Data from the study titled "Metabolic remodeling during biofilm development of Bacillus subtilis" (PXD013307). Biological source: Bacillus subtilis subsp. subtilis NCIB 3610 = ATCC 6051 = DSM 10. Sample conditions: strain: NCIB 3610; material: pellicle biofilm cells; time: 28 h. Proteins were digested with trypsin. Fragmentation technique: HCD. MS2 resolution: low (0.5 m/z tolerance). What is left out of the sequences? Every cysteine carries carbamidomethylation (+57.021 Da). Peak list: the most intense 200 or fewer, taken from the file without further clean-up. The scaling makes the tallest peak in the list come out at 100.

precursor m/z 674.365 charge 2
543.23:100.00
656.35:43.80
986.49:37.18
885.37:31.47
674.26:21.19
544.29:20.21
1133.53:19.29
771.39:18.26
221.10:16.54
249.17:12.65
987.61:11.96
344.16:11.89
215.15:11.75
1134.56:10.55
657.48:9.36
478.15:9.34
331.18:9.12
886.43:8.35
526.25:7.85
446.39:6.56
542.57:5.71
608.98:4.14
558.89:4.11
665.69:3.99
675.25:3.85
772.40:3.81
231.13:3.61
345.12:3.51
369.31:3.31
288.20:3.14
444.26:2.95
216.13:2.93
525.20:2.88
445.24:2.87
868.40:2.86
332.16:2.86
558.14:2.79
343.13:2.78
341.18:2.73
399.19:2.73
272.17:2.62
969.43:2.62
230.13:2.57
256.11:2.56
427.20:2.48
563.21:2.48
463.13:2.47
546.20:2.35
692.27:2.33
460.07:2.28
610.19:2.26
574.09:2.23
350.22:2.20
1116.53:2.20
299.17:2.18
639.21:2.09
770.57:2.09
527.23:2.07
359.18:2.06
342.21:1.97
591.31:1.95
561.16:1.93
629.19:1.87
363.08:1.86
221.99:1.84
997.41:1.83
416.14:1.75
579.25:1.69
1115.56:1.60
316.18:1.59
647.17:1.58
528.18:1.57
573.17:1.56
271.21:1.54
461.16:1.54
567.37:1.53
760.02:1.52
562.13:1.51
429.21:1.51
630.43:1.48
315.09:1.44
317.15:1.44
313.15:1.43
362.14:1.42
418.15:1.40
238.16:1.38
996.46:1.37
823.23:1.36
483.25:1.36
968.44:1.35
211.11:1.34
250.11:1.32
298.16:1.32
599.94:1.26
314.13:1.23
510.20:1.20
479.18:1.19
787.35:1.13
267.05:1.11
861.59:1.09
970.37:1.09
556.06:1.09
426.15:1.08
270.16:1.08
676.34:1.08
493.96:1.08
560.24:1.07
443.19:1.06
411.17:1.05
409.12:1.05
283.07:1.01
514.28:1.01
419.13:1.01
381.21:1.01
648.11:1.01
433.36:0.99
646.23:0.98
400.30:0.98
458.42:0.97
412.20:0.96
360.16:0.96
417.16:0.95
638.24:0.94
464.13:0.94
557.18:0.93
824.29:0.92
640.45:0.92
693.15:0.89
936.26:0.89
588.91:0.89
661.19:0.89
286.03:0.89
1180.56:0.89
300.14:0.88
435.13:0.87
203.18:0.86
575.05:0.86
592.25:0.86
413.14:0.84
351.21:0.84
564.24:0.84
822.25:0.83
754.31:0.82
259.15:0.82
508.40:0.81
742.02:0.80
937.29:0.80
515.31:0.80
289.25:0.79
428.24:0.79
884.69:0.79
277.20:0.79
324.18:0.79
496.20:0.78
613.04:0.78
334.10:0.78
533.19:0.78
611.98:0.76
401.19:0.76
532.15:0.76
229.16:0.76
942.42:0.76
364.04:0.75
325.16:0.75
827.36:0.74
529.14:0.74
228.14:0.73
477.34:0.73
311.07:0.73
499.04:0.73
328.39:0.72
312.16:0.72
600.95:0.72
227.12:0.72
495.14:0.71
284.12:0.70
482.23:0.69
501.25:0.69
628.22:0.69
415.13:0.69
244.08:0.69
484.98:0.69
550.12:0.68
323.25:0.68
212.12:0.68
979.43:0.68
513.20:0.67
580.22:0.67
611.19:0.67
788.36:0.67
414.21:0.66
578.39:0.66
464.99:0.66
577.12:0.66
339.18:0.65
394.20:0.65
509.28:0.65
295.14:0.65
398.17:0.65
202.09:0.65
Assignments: 288.20 [y_2 +IR], 359.18 [y_3 +A], 543.23 [y_5 +PS], 656.35 [y_6 +I], 771.39 [y_7 +D], 885.37 [y_8 +N], 986.49 [y_9 +T], 1133.53 [y_10 +F], 215.15 [b_2 +LT], 463.13 [b_4 +FT], 692.27 [b_6 +ND], 341.18 [y_3-H2O], 525.20 [y_5-H2O], 526.25 [y_5-NH3], 868.40 [y_8-NH3], 969.43 [y_9-NH3], 1116.53 [y_10-NH3], 344.16 [b_3-H2O], 464.13 [b_4 isotope], 527.23 [y_5-NH3 isotope], 544.29 [y_5 isotope], 657.48 [y_6 isotope], 693.15 [b_6 isotope], 772.40 [y_7 isotope], 886.43 [y_8 isotope], 970.37 [y_9-NH3 isotope], 987.61 [y_9 isotope], 1134.56 [y_10 isotope]
Proposed sequence: LTFTNDIPSAIR (prob. 90%)
Modifications: none
Source protein: UDP-glucose 6-dehydrogenase TuaD (tuaD, O32271)
Residues: 65-76
Organism: Bacillus subtilis
Measured neutral mass: 1346.715 Da
Order taken from the database: L1-T2, P8-S9, I11-R12